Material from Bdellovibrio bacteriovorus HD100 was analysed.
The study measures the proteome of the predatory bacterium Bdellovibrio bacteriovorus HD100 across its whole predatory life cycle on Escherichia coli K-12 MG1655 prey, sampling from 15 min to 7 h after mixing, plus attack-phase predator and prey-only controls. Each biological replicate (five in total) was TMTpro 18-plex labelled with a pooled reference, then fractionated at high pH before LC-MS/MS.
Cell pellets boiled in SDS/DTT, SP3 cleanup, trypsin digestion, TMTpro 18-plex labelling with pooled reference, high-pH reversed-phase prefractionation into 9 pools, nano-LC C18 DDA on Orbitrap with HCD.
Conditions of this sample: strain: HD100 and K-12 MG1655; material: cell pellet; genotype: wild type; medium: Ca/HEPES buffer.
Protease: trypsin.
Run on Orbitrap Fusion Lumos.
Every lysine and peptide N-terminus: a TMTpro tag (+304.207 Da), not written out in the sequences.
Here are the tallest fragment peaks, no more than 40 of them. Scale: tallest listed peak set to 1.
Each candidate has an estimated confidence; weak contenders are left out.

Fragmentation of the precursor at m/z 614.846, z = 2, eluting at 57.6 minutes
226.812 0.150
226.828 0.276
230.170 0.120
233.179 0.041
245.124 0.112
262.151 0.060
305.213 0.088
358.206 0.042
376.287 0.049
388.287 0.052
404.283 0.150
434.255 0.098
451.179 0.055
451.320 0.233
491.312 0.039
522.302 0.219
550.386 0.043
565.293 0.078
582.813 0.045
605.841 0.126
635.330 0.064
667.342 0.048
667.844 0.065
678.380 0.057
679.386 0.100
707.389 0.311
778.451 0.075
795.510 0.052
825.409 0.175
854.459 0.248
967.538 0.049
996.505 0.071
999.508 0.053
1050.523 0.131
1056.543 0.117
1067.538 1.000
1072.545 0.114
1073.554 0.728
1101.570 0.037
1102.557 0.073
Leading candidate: VSSEFLSR
Confidence: firm, 99%
Chemical formula: C48[13C]7H90N12[15N]2O17 | Explained intensity: 30% | Backbone bonds with an ion: 5 of 7 | Protein: Uncharacterized protein (Bd3094, Q6MIQ7) | Protein's organism: Bdellovibrio bacteriovorus | Order not fixed by the main ion series: S3-E4, S7-R8
Annotation:
226.812 0.150 = unknown
226.828 0.276 = unknown
230.170 0.120 = unknown
233.179 0.041 = unknown
245.124 0.112 = y2-NH3
262.151 0.060 = y2
305.213 0.088 = intact tag
358.206 0.042 = y3-NH3
376.287 0.049 = a1
388.287 0.052 = unknown
404.283 0.150 = b1
434.255 0.098 = unknown
451.179 0.055 = internal SSEF
451.320 0.233 = unknown
491.312 0.039 = b2
522.302 0.219 = y4
550.386 0.043 = unknown
565.293 0.078 = unknown
582.813 0.045 = unknown
605.841 0.126 = precursor-H2O++
635.330 0.064 = unknown
667.342 0.048 = unknown
667.844 0.065 = unknown
678.380 0.057 = unknown
679.386 0.100 = unknown
707.389 0.311 = b4
778.451 0.075 = unknown
795.510 0.052 = unknown
825.409 0.175 = y7
854.459 0.248 = b5
967.538 0.049 = b6
996.505 0.071 = unknown
999.508 0.053 = unknown
1050.523 0.131 = unknown
1056.543 0.117 = unknown
1067.538 1.000 = unknown
1072.545 0.114 = unknown
1073.554 0.728 = unknown
1101.570 0.037 = unknown
1102.557 0.073 = unknown